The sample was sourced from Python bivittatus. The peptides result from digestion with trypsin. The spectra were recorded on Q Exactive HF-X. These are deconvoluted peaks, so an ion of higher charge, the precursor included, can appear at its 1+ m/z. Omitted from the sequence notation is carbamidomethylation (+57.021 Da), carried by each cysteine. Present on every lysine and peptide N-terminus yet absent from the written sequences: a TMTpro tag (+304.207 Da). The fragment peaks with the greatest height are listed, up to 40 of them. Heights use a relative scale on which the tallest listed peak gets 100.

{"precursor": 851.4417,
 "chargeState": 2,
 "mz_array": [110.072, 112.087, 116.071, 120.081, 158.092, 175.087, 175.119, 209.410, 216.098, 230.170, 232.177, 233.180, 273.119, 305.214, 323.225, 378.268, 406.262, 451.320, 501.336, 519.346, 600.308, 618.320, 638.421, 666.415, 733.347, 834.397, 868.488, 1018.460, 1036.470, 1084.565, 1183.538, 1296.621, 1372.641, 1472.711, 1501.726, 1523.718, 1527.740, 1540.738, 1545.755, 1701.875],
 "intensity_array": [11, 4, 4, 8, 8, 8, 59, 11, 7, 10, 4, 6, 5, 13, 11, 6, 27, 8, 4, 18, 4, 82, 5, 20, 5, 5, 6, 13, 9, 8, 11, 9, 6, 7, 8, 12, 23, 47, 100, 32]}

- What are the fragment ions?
  175.12 y1 +R | 618.32 y5 | 733.35 y6 +D | 834.40 y7 +T | 1036.47 y8 +W(ox) | 1183.54 y9 +F | 1296.62 y10 +I | 406.26 b1 +T | 519.35 b2 +I | 666.42 b3 +F | 868.49 b4 +W(ox) | 1084.57 b6 +TD | 158.09 y1-NH3 | 273.12 y2-NH3 | 600.31 y5-H2O | 1018.46 y8-H2O | 501.34 b2-H2O | 378.27 a1 | 638.42 a3 | 1701.88 prec | 216.10 internal SQ | 112.09 imm(R-NH3) | 120.08 imm(F) | 305.21 whole tag

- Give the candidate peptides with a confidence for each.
  TIFW(ox)TDSQLDR
Confidence: good, 90%

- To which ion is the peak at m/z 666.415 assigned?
  m/z 666.415: b3, the first 3 residues (TIF), charge 1+.

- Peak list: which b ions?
  b1, b2, b3, b4 and b6.